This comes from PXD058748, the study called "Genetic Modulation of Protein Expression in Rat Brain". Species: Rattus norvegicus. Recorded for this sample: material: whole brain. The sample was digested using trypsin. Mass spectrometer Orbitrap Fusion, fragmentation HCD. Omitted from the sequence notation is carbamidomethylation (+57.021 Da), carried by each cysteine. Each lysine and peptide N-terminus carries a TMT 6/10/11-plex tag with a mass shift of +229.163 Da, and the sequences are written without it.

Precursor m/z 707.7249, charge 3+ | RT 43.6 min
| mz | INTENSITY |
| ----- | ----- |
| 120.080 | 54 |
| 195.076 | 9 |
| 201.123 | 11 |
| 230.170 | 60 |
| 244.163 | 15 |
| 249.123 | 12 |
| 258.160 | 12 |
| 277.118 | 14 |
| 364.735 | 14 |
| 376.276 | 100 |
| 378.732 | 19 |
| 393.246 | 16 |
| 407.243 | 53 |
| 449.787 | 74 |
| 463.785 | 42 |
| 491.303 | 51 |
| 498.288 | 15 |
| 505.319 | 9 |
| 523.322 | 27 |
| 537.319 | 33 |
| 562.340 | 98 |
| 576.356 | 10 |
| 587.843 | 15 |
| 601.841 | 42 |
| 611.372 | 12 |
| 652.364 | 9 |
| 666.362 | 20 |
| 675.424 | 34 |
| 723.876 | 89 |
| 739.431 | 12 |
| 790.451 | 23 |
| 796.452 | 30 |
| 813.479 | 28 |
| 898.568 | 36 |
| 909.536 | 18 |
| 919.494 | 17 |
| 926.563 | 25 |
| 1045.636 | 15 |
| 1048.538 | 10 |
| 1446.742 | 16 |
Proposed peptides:
1. REIQGLFEEDIADK	99%
Chemical formula: C88[13C]8H155N21[15N]2O30
Monoisotopic mass: 2120.1519 Da
Explained intensity: 81%
Bonds covered: 11 of 13
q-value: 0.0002
Source protein: Microtubule-associated protein 2 (Map2, P15146)
Location: 531-544
Protein's organism: Rattus norvegicus
Observed mass: 2120.153 Da
Stretches of unproven order: R1-E2, I3-Q4
Peak labels: y1 (376.28) | y2 (491.30) | y3 (562.34) | y4 (675.42) | y5 (790.45) | y6 (919.49) | y7 (1048.54) | b2^2 (258.16) | b4^2 (378.73) | b5 (813.48) | b5^2 (407.24) | b6 (926.56) | b6^2 (463.79) | b7^2 (537.32) | b8^2 (601.84) | b9^2 (666.36) | b10 (1446.74) | b10^2 (723.88) | b2-NH3 (498.29) | b3-NH3 (611.37) | b4-NH3 (739.43) | b5-NH3 (796.45) | b6-NH3 (909.54) | a6 (898.57) | int(FE-CO) (249.12) | int(FE) (277.12) | immonium F (120.08) | intact tag (230.17)